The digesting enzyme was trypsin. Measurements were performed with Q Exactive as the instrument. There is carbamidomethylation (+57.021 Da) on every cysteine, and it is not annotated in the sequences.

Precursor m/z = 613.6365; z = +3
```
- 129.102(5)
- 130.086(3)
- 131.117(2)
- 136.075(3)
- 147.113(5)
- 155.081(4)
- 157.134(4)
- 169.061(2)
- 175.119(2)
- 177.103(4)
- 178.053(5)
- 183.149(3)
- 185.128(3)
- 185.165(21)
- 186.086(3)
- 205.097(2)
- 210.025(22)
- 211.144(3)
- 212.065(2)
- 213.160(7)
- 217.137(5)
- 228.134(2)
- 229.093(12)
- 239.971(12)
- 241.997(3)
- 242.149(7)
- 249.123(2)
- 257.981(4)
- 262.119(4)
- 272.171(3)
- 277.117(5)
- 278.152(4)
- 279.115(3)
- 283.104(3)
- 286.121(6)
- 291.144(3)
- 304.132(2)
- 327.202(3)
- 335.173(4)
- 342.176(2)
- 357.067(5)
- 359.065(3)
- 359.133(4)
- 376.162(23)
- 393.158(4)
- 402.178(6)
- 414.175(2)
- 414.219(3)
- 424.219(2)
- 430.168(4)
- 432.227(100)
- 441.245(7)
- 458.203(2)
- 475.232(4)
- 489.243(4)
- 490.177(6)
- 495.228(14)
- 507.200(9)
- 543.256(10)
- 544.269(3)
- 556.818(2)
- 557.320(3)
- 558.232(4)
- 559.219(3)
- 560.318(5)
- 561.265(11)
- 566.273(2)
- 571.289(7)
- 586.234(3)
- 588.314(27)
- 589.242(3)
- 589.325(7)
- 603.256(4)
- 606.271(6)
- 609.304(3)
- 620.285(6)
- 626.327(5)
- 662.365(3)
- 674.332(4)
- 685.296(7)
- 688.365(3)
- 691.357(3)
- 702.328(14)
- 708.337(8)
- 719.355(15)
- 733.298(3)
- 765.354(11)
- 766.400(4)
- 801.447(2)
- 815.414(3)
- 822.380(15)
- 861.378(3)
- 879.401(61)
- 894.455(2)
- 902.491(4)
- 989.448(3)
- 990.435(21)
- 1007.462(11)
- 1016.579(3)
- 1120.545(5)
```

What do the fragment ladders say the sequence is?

The precursor is at m/z 613.6365, its charge is 3+, and its neutral mass is 1837.888 Da.

y series | from C-terminus | start H2O + H+ (19.018):
y1 147.113: +128.095 = K
y2 278.152: +131.039 = M
y3 335.173: +57.021 = G
y4 432.227: +97.054 = P
y5 561.265: +129.038 = E
y6 708.337: +147.072 = F
y7 765.354: +57.017 = G
y8 822.380: +57.026 = G
y9 879.401: +57.021 = G
y10 1007.462: +128.061 = Q
y11 1120.545: +113.083 = L/I
Going from the last y ion to the whole peptide (MH+): 718.35 = a stretch of undetermined residues

The b series goes from the N-terminus, and its starting value is a proton (1.007):
b2 213.160: +212.153 = maybe L/I + V; order not shown
b3 327.202: +114.042 = N
b4 441.245: +114.043 = N
b5 588.314: +147.069 = F
b6 719.355: +131.041 = M

These singly charged ions give only part of the sequence: [212.153 Da]NNFMLQGGGFEPGMK. Each L may be isoleucine.

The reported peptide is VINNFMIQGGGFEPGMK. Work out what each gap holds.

212.153: VI, 212.152 by calculation
The peptide's calculated mass is 1837.886 Da.

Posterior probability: 99%
Peak annotations:
129.102,y1-H2O+
130.086,y1-NH3+
147.113,y1+
155.081,internal PG
177.103,internal GF-CO
185.165,a2+
186.086,internal QG
205.097,internal GF
213.160,b2+
228.134,internal IN
229.093,internal NN
242.149,internal IQ
249.123,internal FE-CO
262.119,internal NF
277.117,internal FE
278.152,y2+
279.115,internal FM
286.121,internal PGM
327.202,b3+
335.173,y3+
342.176,internal INN
376.162,internal NNF
393.158,internal NFM
414.219,y4-H2O+
424.219,b4-NH3+
432.227,y4+
441.245,b4+
489.243,internal INNF
495.228,y10-H2O++
507.200,internal NNFM
543.256,y5-H2O+
560.318,a5+
561.265,y5+
571.289,b5-NH3+
588.314,b5+
691.357,a6+
702.328,b6-NH3+
708.337,y6+
719.355,b6+
765.354,y7+
815.414,b7-NH3+
822.380,y8+
879.401,y9+
989.448,y10-H2O+
990.435,y10-NH3+
1007.462,y10+
1120.545,y11+